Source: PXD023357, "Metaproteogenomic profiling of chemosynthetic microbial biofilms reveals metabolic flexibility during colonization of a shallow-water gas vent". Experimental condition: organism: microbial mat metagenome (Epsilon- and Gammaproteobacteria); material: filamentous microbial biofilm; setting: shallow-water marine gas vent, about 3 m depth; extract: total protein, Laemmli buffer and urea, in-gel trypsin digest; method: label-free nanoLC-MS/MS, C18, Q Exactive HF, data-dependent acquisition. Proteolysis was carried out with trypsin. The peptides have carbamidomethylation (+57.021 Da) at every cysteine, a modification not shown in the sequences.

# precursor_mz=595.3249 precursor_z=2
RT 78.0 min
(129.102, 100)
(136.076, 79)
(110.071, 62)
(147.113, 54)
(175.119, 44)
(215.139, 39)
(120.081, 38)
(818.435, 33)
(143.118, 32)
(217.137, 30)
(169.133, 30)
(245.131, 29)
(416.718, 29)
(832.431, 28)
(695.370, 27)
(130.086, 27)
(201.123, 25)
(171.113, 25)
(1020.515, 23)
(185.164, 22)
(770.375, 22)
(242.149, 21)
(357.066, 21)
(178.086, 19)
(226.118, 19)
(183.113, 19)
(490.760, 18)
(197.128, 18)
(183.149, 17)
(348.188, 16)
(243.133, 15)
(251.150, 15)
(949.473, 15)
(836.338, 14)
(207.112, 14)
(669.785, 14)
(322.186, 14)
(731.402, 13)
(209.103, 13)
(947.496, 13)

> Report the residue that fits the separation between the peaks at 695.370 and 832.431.
Between the peaks lies a gap of 137.061, matching histidine (H), for which the residue mass is 137.059.

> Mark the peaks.
110.071: imm H | 129.102: y(1)-H2O | 130.086: y(1)-NH3 | 136.076: imm Y | 147.113: y(1) | 217.137: a(2) | 245.131: b(2) | 322.186: internal-IHA | 348.188: y(3) | 416.718: y(7)(2+) | 695.370: y(6) | 832.431: y(7)

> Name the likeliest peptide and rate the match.
#1 LMIHALYSNK, confident, 99%

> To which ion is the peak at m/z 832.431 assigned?
Identity of m/z 832.431: y(7) - the last 7 residues (HALYSNK), charge 1+.

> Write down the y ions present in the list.
y1, y3, y6 and y7.

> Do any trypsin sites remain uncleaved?
No.